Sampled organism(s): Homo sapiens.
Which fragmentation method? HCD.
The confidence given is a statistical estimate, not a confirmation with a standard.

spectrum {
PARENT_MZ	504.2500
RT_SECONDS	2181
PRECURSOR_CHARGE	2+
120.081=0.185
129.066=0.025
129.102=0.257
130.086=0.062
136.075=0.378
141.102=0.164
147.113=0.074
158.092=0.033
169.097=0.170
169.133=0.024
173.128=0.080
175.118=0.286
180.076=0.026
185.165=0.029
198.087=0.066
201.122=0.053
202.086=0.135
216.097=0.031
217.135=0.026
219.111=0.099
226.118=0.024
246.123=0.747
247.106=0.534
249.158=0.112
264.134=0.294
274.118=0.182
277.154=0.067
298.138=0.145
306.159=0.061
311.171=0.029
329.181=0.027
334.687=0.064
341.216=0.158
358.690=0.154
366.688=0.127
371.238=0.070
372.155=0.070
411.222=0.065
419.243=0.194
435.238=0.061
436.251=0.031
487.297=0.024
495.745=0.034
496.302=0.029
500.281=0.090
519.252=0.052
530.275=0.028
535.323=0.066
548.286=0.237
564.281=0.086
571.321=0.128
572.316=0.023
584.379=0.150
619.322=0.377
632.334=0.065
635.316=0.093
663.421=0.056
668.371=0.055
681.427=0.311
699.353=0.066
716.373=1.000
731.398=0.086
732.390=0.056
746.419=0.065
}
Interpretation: QYPAELMR (prob. 99%)
Elemental formula: C44H70N12O13S
Intensity explained: 42%
Cleavages seen: 6 of 7
Protein: DNA replication licensing factor MCM7 (MCM7, P33993)
Residues: 125-132
Taxon: Homo sapiens
Measured neutral mass: 1006.485 Da
Residues whose order the peaks leave open: Q1-Y2
Peak annotations: Imm-Y 136.075 | y1-NH3 158.092 | y1 175.118 | a2 264.134 | b2-H2O 274.118 | int(PAE) 298.138 | y2 306.159 | y6++ 358.690 | b3-NH3 372.155 | int(PAEL) 411.222 | y3 419.243 | y4-H2O 530.275 | y4 548.286 | y5 619.322 | y6-NH3 699.353 | y6 716.373